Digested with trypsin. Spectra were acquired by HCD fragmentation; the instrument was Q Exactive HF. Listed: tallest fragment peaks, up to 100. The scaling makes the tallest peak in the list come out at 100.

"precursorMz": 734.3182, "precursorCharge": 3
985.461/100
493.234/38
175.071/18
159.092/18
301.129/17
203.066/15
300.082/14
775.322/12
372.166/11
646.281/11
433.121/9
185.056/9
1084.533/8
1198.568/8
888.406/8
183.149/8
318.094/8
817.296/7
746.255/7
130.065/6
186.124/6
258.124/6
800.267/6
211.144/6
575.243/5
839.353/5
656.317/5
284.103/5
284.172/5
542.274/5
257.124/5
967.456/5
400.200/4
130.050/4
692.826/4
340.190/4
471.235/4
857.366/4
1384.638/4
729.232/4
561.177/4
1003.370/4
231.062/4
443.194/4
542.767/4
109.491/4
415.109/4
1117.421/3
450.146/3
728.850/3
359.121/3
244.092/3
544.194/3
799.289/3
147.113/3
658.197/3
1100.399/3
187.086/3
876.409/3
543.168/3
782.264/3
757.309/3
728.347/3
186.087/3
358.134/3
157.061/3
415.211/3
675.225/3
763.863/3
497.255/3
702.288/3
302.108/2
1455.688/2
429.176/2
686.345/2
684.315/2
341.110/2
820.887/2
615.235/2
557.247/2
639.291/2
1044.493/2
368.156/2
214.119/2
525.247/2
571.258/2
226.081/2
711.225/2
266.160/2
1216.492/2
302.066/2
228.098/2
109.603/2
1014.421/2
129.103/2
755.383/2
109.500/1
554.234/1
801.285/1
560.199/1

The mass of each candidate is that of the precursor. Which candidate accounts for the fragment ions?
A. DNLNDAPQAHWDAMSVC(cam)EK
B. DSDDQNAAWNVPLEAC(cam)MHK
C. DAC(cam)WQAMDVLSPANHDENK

Final answer: B, DSDDQNAAWNVPLEAC(cam)MHK.

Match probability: 99%
Labelled peaks:
129.103 → y1-H2O
147.113 → y1
159.092 → Imm-W
175.071 → a2
183.149 → internal PL-CO
185.056 → b2-H2O
186.087 → internal NA
186.124 → internal NV-CO
203.066 → b2
211.144 → internal PL
214.119 → internal NV
231.062 → internal DD
244.092 → internal DQ
257.124 → internal NAA
258.124 → internal AW
266.160 → y2-H2O
284.172 → y2
300.082 → b3-H2O
301.129 → internal WN
318.094 → b3
358.134 → internal DQN
359.121 → internal DDQ
372.166 → internal AWN
400.200 → internal WNV
415.109 → b4-H2O
415.211 → y3
433.121 → b4
471.235 → internal AWNV
493.234 → y8++
542.767 → y9++
543.168 → b5-H2O
561.177 → b5
571.258 → internal PLEAC(cam)
575.243 → y4
646.281 → y5
658.197 → b6-NH3
675.225 → b6
684.315 → y11-NH3++
692.826 → y11++
728.347 → y12++
728.850 → y12++ isotope
729.232 → b7-NH3
746.255 → b7
757.309 → y6-H2O
763.863 → y13++
775.322 → y6
799.289 → b8-H2O
800.267 → b8-NH3
817.296 → b8
820.887 → y14++
876.409 → y15-NH3++
888.406 → y7
967.456 → y8-H2O
985.461 → y8
1003.370 → b9
1084.533 → y9
1100.399 → b10-NH3
1117.421 → b10
1198.568 → y10
1216.492 → b11
1384.638 → y11
1455.688 → y12